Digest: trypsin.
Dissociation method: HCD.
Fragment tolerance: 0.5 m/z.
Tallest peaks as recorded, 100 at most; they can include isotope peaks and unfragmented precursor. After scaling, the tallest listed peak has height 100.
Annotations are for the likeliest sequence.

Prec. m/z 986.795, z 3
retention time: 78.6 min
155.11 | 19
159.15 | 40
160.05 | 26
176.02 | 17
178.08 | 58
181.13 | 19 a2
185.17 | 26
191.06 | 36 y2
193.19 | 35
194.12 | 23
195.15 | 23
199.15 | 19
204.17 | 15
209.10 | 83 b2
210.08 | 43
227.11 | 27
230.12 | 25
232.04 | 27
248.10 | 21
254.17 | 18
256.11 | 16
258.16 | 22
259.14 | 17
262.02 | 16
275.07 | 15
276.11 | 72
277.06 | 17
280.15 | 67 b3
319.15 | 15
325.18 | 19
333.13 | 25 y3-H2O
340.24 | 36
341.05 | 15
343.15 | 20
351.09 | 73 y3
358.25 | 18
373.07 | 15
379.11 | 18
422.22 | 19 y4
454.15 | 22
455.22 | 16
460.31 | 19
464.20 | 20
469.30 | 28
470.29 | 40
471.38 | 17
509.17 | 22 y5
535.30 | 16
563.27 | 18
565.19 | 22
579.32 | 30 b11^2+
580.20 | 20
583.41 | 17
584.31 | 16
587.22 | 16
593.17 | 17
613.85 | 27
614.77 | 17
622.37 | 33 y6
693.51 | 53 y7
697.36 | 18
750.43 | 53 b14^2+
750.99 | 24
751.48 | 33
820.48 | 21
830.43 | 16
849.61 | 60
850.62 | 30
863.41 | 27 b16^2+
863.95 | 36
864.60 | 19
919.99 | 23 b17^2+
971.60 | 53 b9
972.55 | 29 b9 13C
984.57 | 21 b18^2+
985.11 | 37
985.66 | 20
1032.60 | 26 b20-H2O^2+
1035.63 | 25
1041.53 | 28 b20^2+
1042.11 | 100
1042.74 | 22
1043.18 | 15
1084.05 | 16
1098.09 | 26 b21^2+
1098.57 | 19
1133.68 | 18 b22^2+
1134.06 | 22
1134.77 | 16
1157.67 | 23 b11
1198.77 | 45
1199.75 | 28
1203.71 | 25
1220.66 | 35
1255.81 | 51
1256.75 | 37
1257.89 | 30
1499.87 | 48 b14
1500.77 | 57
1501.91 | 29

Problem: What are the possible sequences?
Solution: AHAPAC(cam)HLLGEVQDPELEGGLAAISAC(cam)DG
Confidence: high